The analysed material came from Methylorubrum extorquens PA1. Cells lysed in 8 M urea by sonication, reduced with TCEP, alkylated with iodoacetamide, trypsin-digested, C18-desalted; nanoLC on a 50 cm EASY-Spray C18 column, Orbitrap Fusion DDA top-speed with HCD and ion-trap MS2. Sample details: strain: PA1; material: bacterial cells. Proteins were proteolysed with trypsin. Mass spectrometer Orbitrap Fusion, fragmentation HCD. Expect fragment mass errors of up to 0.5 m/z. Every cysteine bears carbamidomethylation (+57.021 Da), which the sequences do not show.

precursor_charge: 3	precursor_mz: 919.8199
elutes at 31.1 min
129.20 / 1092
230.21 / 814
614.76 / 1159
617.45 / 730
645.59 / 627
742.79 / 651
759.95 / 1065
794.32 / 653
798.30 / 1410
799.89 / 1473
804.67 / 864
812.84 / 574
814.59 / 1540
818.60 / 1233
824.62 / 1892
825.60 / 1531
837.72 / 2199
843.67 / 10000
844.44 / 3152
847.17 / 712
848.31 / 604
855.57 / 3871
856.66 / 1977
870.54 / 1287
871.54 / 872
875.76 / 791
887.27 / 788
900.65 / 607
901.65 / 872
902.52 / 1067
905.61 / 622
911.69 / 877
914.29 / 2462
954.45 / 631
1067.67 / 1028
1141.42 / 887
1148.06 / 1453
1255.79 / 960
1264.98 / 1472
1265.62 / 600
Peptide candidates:
#1 TKPHCNIGTIGHVDHGKTSLTAAITK, probability 0.90
Modified residues: only the fixed ones; Formula: C118H197N37O37S; Bond coverage: 10 of 25; Order not shown by the fragments: T1-K2, P3-H4, N6-I7, T9-I10, G11-D14, H15-K17, S19-A23, I24-K26
Matched peaks:
y24+++ 843.67
b24+++ or y24-H2O+++ 837.72
b23+++ 799.89
y24++ 1264.98
y22++ 1148.06
y16++ 818.60
y12++ 614.76
y1-H2O 129.20
y21++ 1067.67
b24++ or y24-H2O++ 1255.79
y8 804.67
b2 230.21
y18+++ 617.45
y19++ 954.45
y9 905.61